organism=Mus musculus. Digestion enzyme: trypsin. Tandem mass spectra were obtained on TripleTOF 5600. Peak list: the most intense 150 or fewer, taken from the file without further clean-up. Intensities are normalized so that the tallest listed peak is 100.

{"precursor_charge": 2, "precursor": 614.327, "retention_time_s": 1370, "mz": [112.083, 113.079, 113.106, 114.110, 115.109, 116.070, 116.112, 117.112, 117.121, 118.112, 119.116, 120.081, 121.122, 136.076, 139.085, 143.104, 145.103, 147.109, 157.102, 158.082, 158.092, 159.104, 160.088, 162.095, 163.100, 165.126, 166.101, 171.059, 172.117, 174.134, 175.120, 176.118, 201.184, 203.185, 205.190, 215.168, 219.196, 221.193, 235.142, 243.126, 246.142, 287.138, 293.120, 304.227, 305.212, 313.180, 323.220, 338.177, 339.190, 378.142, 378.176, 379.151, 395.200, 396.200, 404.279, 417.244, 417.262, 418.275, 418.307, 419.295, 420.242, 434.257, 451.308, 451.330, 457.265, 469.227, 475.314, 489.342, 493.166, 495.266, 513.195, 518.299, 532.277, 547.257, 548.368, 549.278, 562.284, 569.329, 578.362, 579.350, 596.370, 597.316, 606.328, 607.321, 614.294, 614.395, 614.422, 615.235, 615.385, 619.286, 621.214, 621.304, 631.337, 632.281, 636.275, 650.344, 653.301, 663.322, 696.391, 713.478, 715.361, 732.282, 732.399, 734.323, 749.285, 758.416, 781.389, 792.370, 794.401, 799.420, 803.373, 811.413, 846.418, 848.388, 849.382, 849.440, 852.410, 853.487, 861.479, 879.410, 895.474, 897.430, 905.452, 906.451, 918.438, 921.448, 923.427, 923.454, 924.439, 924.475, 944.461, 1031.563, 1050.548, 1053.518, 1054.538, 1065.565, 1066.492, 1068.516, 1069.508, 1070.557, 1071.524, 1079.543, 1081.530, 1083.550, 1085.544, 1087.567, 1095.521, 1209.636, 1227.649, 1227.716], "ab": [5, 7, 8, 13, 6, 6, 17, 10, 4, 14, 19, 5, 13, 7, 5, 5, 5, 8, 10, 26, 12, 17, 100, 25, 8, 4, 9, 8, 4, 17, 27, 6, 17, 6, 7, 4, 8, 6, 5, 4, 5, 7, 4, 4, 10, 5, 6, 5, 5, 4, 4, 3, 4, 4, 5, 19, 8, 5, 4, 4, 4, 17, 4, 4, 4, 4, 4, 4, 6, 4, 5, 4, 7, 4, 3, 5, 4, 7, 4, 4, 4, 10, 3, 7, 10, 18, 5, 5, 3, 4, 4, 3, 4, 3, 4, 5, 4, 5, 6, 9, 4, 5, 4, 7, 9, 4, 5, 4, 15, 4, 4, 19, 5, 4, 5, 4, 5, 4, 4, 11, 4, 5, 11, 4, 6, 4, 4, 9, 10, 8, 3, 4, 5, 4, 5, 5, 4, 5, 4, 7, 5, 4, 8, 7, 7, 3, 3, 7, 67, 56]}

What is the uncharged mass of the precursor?
The value is 1226.639 Da, the product of (m/z − 1.00728) and 2.

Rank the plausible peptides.
[iTRAQ8plex]-EYVDLER
Chance of being right: 90%
Also possible: none in contention

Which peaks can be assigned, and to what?
1227.649 precursor, 175.120 y1, 119.116 reporter ion, 417.244 y3, 811.413 b4, 434.257 b1, 116.112 reporter ion, 794.401 y6, 118.112 reporter ion, 114.110 reporter ion, 121.122 reporter ion, 158.092 y1-NH3, 305.212 whole tag, 117.112 reporter ion, 597.316 b2, 113.106 reporter ion, 532.277 y4, 569.329 a2, 287.138 y2-NH3, 136.076 immonium Y, 115.109 reporter ion, 696.391 b3, 117.121 reporter ion, 631.337 y5

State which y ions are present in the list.
y1, y3, y4, y5 and y6.

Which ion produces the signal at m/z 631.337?
The signal at m/z 631.337 is annotated y5: the last 5 residues (VDLER), charge 1+.

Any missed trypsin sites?
It has none.